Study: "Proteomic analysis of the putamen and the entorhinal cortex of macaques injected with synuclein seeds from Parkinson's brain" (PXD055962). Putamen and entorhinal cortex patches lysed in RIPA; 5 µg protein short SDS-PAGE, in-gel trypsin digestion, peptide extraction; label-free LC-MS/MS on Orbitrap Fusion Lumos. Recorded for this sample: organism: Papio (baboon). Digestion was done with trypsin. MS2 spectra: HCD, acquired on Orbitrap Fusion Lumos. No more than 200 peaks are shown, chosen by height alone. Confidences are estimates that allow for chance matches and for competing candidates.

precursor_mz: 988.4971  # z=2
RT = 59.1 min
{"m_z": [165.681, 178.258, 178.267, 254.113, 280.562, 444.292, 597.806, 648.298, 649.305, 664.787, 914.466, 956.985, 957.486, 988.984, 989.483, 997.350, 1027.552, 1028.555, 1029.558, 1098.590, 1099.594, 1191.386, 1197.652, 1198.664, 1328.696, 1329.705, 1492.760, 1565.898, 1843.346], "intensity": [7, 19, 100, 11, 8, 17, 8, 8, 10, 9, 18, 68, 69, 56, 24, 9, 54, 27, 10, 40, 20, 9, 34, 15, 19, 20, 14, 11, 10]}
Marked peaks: 444.292 [y4], 1027.552 [y10], 1098.590 [y11], 1197.652 [y12], 1328.696 [y13], 648.298 [b6], 254.113 [b3-H2O], 1028.555 [y10 isotope], 1029.558 [y10 2nd isotope], 1099.594 [y11 isotope], 1198.664 [y12 isotope], 1329.705 [y13 isotope]
Suggested sequence: PSSVNYMVAPVTGNDVGIR
Posterior probability: 0.90
Chemical formula: C85H138N24O28S
Share of listed intensity explained: 38%
Precursor neutral mass: 1974.980 Da